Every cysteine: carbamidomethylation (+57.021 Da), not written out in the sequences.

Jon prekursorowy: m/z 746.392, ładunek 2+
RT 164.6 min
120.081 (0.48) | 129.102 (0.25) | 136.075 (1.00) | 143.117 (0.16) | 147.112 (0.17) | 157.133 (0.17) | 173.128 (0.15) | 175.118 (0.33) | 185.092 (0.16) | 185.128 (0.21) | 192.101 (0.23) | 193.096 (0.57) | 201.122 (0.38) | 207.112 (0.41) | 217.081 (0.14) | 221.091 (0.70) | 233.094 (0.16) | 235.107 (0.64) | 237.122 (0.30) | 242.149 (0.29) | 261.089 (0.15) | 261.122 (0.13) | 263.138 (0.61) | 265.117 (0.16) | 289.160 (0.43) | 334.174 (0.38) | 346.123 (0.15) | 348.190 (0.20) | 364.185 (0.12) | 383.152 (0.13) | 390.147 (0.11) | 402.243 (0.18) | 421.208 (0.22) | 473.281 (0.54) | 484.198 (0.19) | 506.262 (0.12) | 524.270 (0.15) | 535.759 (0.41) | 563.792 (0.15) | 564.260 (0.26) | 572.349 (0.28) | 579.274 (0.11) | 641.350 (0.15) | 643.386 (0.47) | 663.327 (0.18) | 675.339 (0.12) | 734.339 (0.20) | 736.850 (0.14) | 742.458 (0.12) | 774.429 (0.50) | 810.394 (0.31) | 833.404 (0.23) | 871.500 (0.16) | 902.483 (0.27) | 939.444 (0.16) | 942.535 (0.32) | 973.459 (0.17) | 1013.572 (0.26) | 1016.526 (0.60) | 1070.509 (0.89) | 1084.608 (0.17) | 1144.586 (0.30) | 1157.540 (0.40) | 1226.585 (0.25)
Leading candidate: AYLQNQMAVALGGR
Match probability: 0.99
PTMs: none
Elemental formula: C64H106N20O19S
Theoretical neutral mass: 1490.7664 Da
Cleavages seen: 11 of 13
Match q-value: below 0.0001
Precursor neutral mass: 1490.769 Da
Order not fixed by the main ion series: A1-Y2
Explained peaks:
120.081 (0.48) n/a | 129.102 (0.25) n/a | 136.075 (1.00) immonium Y | 143.117 (0.16) n/a | 147.112 (0.17) n/a | 157.133 (0.17) n/a | 173.128 (0.15) n/a | 175.118 (0.33) y1 | 185.092 (0.16) n/a | 185.128 (0.21) n/a | 192.101 (0.23) n/a | 193.096 (0.57) n/a | 201.122 (0.38) n/a | 207.112 (0.41) a2 | 217.081 (0.14) n/a | 221.091 (0.70) n/a | 233.094 (0.16) n/a | 235.107 (0.64) b2 | 237.122 (0.30) n/a | 242.149 (0.29) internal-AVA | 261.089 (0.15) n/a | 261.122 (0.13) n/a | 263.138 (0.61) n/a | 265.117 (0.16) n/a | 289.160 (0.43) y3 | 334.174 (0.38) n/a | 346.123 (0.15) n/a | 348.190 (0.20) b3 | 364.185 (0.12) n/a | 383.152 (0.13) n/a | 390.147 (0.11) n/a | 402.243 (0.18) y4 | 421.208 (0.22) n/a | 473.281 (0.54) y5 | 484.198 (0.19) n/a | 506.262 (0.12) n/a | 524.270 (0.15) n/a | 535.759 (0.41) n/a | 563.792 (0.15) n/a | 564.260 (0.26) n/a | 572.349 (0.28) y6 | 579.274 (0.11) n/a | 641.350 (0.15) n/a | 643.386 (0.47) y7 | 663.327 (0.18) n/a | 675.339 (0.12) n/a | 734.339 (0.20) n/a | 736.850 (0.14) n/a | 742.458 (0.12) n/a | 774.429 (0.50) y8 | 810.394 (0.31) n/a | 833.404 (0.23) n/a | 871.500 (0.16) n/a | 902.483 (0.27) y9 | 939.444 (0.16) n/a | 942.535 (0.32) n/a | 973.459 (0.17) n/a | 1013.572 (0.26) n/a | 1016.526 (0.60) y10 | 1070.509 (0.89) n/a | 1084.608 (0.17) n/a | 1144.586 (0.30) y11 | 1157.540 (0.40) n/a | 1226.585 (0.25) n/a

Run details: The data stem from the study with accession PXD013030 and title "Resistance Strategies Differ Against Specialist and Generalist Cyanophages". Digested with trypsin. MS instrument: Q Exactive | fragmentation: HCD.